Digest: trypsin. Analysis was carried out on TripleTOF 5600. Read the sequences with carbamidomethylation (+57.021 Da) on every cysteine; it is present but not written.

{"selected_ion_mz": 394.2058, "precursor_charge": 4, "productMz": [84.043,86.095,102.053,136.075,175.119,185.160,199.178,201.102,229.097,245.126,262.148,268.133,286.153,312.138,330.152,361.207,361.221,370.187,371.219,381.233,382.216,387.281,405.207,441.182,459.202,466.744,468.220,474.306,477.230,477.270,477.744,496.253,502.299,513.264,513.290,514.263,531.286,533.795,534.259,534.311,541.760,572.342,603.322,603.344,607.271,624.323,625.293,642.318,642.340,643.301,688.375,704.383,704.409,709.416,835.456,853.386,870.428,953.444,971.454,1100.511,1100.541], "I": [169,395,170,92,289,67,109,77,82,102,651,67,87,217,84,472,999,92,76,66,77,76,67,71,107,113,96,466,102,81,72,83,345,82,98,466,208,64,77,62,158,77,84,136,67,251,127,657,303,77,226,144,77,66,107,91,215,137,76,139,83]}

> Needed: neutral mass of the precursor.
The m/z less the proton mass (1.00728), all multiplied by 4, is 1572.794 Da.

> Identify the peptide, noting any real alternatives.
ERLDQPMTEIVSR 99%

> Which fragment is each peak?
175.119 = y1 +R; 262.148 = y2 +S; 361.221 = y3 +V; 474.306 = y4 +I; 603.344 = y5 +E; 704.383 = y6 +T; 466.744 = y8^2 +PM; 286.153 = b2 +ER; 514.263 = b4 +LD; 642.318 = b5 +Q; 370.187 = b6^2 +P; 870.428 = b7 +M; 971.454 = b8 +T; 1100.511 = b9 +E; 245.126 = y2-17; 382.216 = b3-17; 496.253 = b4-18; 625.293 = b5-17; 853.386 = b7-17; 953.444 = b8-18; 477.230 = b8-18^2; 541.760 = b9-18^2; 84.043 = imm(E-18); 86.095 = imm(L/I)

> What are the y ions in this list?
y1, y2, y3, y4, y5, y6 and y8.